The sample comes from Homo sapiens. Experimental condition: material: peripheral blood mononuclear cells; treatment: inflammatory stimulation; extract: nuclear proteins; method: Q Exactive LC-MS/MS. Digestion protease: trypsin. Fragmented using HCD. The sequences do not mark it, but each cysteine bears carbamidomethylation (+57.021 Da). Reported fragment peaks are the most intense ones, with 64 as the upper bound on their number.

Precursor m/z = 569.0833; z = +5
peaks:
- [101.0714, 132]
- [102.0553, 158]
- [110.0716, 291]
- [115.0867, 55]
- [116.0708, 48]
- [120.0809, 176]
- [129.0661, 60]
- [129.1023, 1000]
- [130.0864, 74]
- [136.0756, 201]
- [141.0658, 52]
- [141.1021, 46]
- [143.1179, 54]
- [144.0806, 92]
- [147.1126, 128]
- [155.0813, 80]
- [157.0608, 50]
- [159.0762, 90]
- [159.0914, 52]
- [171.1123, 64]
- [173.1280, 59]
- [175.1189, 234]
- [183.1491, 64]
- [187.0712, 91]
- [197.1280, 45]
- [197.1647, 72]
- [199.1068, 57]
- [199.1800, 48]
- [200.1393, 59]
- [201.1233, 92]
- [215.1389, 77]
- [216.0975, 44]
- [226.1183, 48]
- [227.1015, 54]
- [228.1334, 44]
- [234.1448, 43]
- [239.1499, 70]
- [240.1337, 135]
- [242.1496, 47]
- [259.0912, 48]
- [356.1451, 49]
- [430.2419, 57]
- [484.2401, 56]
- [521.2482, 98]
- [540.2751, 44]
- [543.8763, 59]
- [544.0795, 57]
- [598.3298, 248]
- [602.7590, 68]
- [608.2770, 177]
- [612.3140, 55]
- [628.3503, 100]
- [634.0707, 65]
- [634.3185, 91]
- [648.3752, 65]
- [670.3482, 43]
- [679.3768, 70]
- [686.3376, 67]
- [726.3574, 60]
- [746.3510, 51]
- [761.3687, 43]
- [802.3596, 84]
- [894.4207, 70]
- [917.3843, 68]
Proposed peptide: KIGEEEIQKPEEKVTWDGHSGSMAR 0.90
Formula: C121H193N35O42S
Monoisotopic mass: 2840.3763 Da
Share of listed intensity explained: 24%
Species: Homo sapiens
Measured neutral mass: 2840.380 Da
Order taken from the database: K1-E6, I7-V14, T15-W16, G18-H19, G21-A24
Ion assignments:
Imm-Q 101.0714
Imm-E 102.0553
Imm-H 110.0716
b3-H2O^2 141.1021
Imm-W 159.0914
y1 175.1189
y5 521.2482
y11^2 602.7590
y6 608.2770
b6 686.3376
y8 802.3596
y9 917.3843